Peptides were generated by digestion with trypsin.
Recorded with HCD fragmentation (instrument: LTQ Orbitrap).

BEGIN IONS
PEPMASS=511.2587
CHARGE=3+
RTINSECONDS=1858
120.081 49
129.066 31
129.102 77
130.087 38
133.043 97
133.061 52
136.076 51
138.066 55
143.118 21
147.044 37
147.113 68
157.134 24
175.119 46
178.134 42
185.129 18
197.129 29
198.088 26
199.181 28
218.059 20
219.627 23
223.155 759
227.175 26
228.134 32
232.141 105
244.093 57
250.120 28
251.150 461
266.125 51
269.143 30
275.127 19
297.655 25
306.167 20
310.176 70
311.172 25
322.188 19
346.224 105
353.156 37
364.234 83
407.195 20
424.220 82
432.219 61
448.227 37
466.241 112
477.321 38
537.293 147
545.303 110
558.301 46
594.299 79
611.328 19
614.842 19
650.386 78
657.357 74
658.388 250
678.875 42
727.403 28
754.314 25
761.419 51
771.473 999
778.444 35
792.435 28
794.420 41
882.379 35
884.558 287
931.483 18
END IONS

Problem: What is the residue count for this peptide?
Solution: 13 residues in total.

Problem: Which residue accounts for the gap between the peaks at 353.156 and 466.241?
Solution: Between the peaks lies a gap of 113.085, matching leucine or isoleucine (L/I), for which the residue mass is 113.084.

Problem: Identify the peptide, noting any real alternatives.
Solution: HQSLAGC[+57.0215]QIINYK
Estimated confidence: 0.90

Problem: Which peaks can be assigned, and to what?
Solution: 147.113 (y1), 310.176 (y2), 424.220 (y3), 650.386 (y5), 778.444 (y6), 266.125 (b2), 353.156 (b3), 466.241 (b4), 269.143 (b5^2), 594.299 (b6), 297.655 (b6^2), 129.102 (y1-H2O), 130.087 (y1-NH3), 407.195 (y3-NH3), 761.419 (y6-NH3), 448.227 (b4-H2O), 133.043 (imm. C(cam)), 136.076 (imm. Y)

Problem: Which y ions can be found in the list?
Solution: y1, y2, y3, y5 and y6.

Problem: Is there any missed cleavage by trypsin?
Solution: No missed cleavages.